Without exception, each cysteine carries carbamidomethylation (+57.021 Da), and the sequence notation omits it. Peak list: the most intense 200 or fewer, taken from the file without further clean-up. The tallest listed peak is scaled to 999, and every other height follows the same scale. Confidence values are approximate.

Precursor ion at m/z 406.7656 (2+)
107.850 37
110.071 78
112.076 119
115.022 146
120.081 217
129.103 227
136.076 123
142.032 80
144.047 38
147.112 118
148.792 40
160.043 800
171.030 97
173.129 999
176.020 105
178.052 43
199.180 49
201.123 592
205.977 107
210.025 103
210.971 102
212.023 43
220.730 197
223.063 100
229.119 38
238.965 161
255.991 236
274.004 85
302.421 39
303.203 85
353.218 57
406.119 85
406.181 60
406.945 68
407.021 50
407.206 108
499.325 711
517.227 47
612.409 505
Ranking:
* SLLPVGVK: 95%
Modified residues: none; Explained intensity: 48%; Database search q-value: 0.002; Residues the ladder does not order: S1-L2, P4-V5, G6-V7
What each peak is:
129.103 y1-H2O
147.112 y1
173.129 a2
201.123 b2
303.203 y3
353.218 internal PVGV
499.325 y5
612.409 y6

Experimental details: Proteolytic enzyme: trypsin. The mass spectrometer was Orbitrap Fusion. Charge deconvolution was applied to those fragments whose charge was readable.